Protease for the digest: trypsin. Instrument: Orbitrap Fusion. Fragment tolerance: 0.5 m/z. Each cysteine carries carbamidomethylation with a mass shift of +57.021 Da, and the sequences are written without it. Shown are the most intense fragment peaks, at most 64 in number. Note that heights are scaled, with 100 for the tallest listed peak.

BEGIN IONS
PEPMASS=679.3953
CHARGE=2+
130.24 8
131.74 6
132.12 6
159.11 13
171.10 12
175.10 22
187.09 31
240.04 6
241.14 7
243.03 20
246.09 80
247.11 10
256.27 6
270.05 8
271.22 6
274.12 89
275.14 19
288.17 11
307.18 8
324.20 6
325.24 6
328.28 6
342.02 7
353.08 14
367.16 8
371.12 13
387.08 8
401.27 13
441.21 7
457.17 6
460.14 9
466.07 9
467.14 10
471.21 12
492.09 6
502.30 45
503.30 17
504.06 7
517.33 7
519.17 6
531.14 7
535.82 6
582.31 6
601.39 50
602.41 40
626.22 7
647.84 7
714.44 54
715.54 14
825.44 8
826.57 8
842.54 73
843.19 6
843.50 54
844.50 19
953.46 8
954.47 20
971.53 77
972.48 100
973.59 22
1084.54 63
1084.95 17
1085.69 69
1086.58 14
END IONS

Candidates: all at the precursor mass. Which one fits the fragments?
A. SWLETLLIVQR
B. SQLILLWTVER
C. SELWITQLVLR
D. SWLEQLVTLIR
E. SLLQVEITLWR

SWLEQLVTLIR, choice D. Matched b and y fragment ions: 8 for A, 2 for B, 5 for C, 11 for D and 1 for E.

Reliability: 99%
What each peak is: 274.12 b_2, 246.09 a_2, 971.53 y_8, 842.54 y_7, 1084.54 y_9, 714.44 y_6, 601.39 y_5, 502.30 y_4, 175.10 y_1, 954.47 y_8-NH3, 503.30 y_4 isotope, 715.54 y_6 isotope, 401.27 y_3, 159.11 Imm-W, 288.17 y_2, 825.44 y_7-NH3, 387.08 b_3, 953.46 y_8-H2O, 626.22 b_5-H2O